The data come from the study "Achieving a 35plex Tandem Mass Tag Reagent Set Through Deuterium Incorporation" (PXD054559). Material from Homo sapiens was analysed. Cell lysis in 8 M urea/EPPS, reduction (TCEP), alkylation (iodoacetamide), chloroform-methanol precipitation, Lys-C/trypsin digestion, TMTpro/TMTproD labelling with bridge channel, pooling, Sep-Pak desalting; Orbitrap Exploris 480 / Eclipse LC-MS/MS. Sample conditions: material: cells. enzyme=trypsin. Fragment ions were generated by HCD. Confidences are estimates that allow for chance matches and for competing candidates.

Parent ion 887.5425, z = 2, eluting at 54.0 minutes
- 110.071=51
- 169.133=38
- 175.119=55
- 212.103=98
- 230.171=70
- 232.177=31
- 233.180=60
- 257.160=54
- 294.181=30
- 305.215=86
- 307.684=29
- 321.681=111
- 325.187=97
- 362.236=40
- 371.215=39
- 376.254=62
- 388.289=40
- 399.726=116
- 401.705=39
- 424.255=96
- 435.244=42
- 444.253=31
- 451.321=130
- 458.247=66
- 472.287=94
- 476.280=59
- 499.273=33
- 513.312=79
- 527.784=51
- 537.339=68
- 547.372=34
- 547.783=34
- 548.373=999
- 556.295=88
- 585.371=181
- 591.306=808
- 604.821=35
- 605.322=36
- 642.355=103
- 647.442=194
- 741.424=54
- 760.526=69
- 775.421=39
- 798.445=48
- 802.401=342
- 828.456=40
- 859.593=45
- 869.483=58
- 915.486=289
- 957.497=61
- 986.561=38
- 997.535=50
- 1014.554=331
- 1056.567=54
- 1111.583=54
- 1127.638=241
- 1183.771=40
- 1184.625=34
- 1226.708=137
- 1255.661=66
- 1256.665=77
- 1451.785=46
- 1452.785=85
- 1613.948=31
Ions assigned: y2 = 548.37 | b3 = 591.31 | b5 = 802.40 | b7 = 1014.55 | b6 = 915.49 | b8 = 1127.64 | y3 = 647.44 | b9 = 1226.71 | y1 = 451.32 | PN internal = 212.10 | PNI internal = 325.19 | PNIV internal = 424.26 | tag ion = 305.22 | y4 = 760.53 | PNIVI internal = 537.34 | b2 = 476.28 | b7-NH3 = 997.54 | y5 = 859.59 | b1 = 362.24 | y8 = 1183.77 | a7 = 986.56
Candidates, best first: {"(tmtpro)-GNDPNIVIVPK(tmtpro)": "high"}
Explained intensity: 63% | Protein match: Protein PRRC2B (PRRC2B, Q5JSZ5) | Residues whose order the peaks leave open: P4-N5